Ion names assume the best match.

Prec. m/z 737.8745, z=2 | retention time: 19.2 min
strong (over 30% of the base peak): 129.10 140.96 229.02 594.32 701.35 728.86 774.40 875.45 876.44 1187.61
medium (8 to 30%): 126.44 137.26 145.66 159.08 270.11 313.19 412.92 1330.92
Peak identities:
774.40 → y7
875.45 → y8
1187.61 → y11
594.32 → y11^2
159.08 → b2
701.35 → b7
129.10 → y1-18
270.11 → b3-18
728.86 → p-18^2
313.19 → internal PSK
ID: ASEPSKTPSSVQEK (0.90)
Formula: C61H103N17O25
Precursor error: +2.3 ppm
Bonds covered: 4 of 13
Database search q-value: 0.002
Organism: Homo sapiens
Measured neutral mass: 1473.734 Da
Order not fixed by the main ion series: A1-S2, P4-K6, P8-K14

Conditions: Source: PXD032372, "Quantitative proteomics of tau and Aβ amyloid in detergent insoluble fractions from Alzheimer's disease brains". The sample analysed here came from Homo sapiens. Sample conditions: material: frontal cortex; clinical group: Alzheimer's disease. Cleaved with trypsin. Spectra were acquired by HCD fragmentation; the instrument was Orbitrap Eclipse.